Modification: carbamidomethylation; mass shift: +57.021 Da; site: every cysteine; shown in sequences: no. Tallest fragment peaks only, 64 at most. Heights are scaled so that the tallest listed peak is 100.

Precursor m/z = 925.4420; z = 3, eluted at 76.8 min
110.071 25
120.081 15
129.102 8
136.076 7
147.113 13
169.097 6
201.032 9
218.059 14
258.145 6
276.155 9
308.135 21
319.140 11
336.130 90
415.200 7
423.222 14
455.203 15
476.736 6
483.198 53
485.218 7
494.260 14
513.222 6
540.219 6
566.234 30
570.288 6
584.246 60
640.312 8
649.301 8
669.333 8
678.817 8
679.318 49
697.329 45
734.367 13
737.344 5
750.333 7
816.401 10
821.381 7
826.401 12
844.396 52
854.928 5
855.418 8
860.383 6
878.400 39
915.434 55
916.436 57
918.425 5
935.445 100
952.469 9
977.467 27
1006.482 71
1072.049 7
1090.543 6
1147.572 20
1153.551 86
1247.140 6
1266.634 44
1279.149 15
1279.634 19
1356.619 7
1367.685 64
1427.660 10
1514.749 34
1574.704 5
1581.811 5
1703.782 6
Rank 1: GCPAVM(+15.99)PIDHVYGTLGIVGATTTQHY, favoured; GCP(+15.99)AVMPIDHVYGTLGIVGATTTQHY, outside chance; GCPAVMP(+15.99)IDHVYGTLGIVGATTTQHY, outside chance
Assignments, assuming the first: 110.07 = imm H; 136.08 = imm Y; 218.06 = b2; 319.14 = y2; 485.22 = b5; 649.30 = y5; 678.82 = b12²⁺; 750.33 = y6; 821.38 = y7; 860.38 = y8-H2O; 878.40 = y8; 977.47 = y9; 1072.05 = y20²⁺; 1090.54 = y10; 1147.57 = y11; 1247.14 = y24-CH4SO²⁺; 1279.15 = y24²⁺; 1356.62 = b12; 1581.81 = y15

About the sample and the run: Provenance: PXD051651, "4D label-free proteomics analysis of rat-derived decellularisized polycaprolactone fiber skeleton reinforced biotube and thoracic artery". Organism(s): Rattus norvegicus. Sample conditions: material: decellularized polycaprolactone fiber reinforced biotube. The proteins were cleaved with trypsin. How were the spectra acquired? On Orbitrap Fusion, using HCD.